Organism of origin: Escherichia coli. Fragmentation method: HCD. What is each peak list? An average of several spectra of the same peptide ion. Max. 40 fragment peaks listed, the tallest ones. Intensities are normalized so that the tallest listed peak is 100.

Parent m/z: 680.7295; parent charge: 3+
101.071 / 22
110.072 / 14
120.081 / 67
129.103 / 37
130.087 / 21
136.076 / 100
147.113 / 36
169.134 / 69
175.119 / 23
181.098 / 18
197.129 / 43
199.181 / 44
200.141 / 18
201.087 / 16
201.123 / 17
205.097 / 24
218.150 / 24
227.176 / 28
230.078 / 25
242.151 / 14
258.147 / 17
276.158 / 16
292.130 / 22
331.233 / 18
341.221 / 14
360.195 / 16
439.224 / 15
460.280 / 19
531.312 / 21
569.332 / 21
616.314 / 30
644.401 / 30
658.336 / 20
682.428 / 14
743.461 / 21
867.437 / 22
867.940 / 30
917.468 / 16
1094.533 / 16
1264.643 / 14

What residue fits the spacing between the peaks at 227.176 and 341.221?
The residue matching the gap of 114.045 is asparagine (N), residue mass 114.043.

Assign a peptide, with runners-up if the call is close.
{"LLNDILPVYQQVLAELAK": "secure, 99%"}

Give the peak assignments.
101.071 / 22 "imm. Q"
110.072 / 14 "?"
120.081 / 67 "?"
129.103 / 37 "y1-H2O"
130.087 / 21 "y1-NH3"
136.076 / 100 "imm. Y"
147.113 / 36 "y1"
169.134 / 69 "int. PV-CO"
175.119 / 23 "?"
181.098 / 18 "?"
197.129 / 43 "int. PV"
199.181 / 44 "a2"
200.141 / 18 "y2-H2O"
201.087 / 16 "int. AE"
201.123 / 17 "y2-NH3"
205.097 / 24 "?"
218.150 / 24 "y2"
227.176 / 28 "b2"
230.078 / 25 "int. ND"
242.151 / 14 "?"
258.147 / 17 "?"
276.158 / 16 "?"
292.130 / 22 "int. YQ"
331.233 / 18 "y3"
341.221 / 14 "b3"
360.195 / 16 "int. PVY"
439.224 / 15 "b4-NH3"
460.280 / 19 "y4"
531.312 / 21 "y5"
569.332 / 21 "b5"
616.314 / 30 "int. PVYQQ"
644.401 / 30 "y6"
658.336 / 20 "?"
682.428 / 14 "b6"
743.461 / 21 "y7"
867.437 / 22 "?"
867.940 / 30 "?"
917.468 / 16 "?"
1094.533 / 16 "?"
1264.643 / 14 "?"

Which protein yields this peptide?
5-methyltetrahydropteroyltriglutamate--homocysteine methyltransferase (metE, P25665), residues 183 to 200.

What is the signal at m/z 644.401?
m/z 644.401 is identified as y6, representing the last 6 residues (LAELAK), charge 1+.

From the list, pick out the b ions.
b2, b3, b5 and b6.